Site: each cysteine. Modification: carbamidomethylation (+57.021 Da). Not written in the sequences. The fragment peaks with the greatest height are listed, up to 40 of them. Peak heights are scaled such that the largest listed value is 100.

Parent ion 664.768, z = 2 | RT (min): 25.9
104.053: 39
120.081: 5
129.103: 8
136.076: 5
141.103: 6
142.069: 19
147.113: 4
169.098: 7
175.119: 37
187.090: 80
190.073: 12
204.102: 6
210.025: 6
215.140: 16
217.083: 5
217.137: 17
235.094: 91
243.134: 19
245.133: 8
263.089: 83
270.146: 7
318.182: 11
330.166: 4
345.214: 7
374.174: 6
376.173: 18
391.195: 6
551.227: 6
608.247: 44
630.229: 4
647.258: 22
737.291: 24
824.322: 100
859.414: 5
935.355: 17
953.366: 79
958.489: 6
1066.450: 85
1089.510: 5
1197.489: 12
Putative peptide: MMLESEGCTDR, probability 99%
Modifications: only the fixed ones
Molecular formula: C50H85N15O21S3
Calculated mass: 1327.5207 Da
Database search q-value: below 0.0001
Taxon: Gibberella zeae
Order taken from the database: T9-D10
Annotation:
- y7, 824.322
- a2, 235.094
- y9, 1066.450
- b2, 263.089
- y8, 953.366
- y5, 608.247
- imm. M, 104.053
- y1, 175.119
- y6, 737.291
- LE internal, 243.134
- b3, 376.173
- ML-CO internal, 217.137
- y8-H2O, 935.355
- LE-CO internal, 215.140
- y10, 1197.489
- ML internal, 245.133
- y3, 391.195
- y4, 551.227
- MLE internal, 374.174
- ES internal, 217.083
- LES internal, 330.166

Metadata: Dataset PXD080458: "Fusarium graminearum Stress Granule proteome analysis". Origin (species): Fusarium graminearum. The sample: extract: stress granule-enriched fraction. Digestion enzyme: trypsin. MS used: Q Exactive.